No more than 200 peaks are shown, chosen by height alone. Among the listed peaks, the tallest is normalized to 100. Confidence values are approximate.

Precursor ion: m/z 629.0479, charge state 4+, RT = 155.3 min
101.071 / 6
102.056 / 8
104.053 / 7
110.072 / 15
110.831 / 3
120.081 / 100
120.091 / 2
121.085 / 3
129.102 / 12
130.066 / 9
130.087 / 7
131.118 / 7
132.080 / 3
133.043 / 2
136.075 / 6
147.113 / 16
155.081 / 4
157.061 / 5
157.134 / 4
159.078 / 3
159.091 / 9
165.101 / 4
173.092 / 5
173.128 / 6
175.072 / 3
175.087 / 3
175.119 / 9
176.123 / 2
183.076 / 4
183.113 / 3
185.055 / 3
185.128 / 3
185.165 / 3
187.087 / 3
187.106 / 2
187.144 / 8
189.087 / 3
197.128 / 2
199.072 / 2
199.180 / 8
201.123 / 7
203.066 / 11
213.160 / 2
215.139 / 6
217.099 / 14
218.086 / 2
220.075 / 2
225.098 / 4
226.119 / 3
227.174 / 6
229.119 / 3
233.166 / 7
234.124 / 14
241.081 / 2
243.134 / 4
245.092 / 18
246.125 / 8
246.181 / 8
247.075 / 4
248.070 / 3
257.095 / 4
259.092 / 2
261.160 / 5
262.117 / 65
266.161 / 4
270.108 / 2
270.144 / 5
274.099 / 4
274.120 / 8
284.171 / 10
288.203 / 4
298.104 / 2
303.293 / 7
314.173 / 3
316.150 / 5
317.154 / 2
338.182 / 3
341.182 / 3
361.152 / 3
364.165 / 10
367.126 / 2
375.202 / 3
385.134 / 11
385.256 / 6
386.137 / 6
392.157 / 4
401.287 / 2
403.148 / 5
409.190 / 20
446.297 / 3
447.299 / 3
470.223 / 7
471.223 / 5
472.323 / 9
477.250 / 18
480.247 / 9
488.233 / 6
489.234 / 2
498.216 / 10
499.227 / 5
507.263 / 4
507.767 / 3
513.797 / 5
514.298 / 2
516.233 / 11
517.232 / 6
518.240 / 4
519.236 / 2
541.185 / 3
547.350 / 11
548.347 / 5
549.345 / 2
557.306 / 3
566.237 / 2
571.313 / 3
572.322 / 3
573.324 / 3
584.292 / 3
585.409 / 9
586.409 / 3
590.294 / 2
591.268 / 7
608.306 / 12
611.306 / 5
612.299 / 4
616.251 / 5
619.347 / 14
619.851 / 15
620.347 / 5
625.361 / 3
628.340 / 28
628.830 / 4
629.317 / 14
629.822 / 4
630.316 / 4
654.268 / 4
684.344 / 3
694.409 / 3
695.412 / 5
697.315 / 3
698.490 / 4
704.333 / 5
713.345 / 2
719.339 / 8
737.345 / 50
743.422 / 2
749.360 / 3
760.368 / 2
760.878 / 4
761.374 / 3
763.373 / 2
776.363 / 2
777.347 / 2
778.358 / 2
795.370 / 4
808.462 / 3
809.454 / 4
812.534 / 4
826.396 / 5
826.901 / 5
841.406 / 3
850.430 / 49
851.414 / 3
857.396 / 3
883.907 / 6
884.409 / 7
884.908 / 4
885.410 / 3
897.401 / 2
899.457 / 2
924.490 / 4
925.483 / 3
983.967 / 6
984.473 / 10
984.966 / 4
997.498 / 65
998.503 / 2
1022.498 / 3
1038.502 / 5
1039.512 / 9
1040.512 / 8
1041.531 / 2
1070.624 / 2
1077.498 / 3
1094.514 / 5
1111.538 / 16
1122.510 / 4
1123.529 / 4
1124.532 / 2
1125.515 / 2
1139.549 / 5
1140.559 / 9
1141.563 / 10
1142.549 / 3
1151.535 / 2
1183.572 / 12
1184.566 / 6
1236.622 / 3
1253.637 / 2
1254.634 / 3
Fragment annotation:
147.113 y1 +K
284.171 y2 +H
625.361 y5 +ELV
1183.572 y10
704.333 y12 2+ +SH
760.878 y13 2+ +L
826.396 y14 2+ +M
883.907 y15 2+ +D
983.967 y17 2+ +SL
274.120 b2 +IC[+57.0215]
361.152 b3 +S
129.102 y1-H2O
130.087 y1-NH3
266.161 y2-H2O
616.251 b5-H2O
246.125 a2
101.071 imm Q
102.056 imm E
104.053 imm M
110.072 imm H
133.043 imm C(cam)
159.091 imm W
761.374 y13 2+ iso1
826.901 y14 2+ iso1
884.409 y15 2+ iso1
884.908 y15 2+ iso2
885.410 y15 2+ iso3
984.473 y17 2+ iso1
1184.566 y10 iso1
Candidate sequences:
  IC[+57.0215]SWSLDMLSHPQDSMELVHK (90%)
Calculated mass: 2512.1549 Da | Intensity explained: 15% | From protein: Cytoplasmic dynein 1 intermediate chain 2 (DYNC1I2, Q13409) | Neutral mass: 2512.162 Da | Order not shown by the fragments: I1-C2, S5-L6, S10-H11, P12-M16, E17-V19
Probably co-isolated: QGEENLLAILR [z=2] - y1 175.119, y2 288.203, y3 401.287, y4 472.323, y5 585.409, y6 698.490, y7 812.534

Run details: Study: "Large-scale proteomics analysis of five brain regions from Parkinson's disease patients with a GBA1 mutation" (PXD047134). Source species: Homo sapiens. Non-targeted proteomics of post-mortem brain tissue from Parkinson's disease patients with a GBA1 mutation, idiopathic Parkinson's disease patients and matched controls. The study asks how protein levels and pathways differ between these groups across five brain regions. Proteins were digested with trypsin. Recorded with HCD fragmentation (instrument: Q Exactive HF).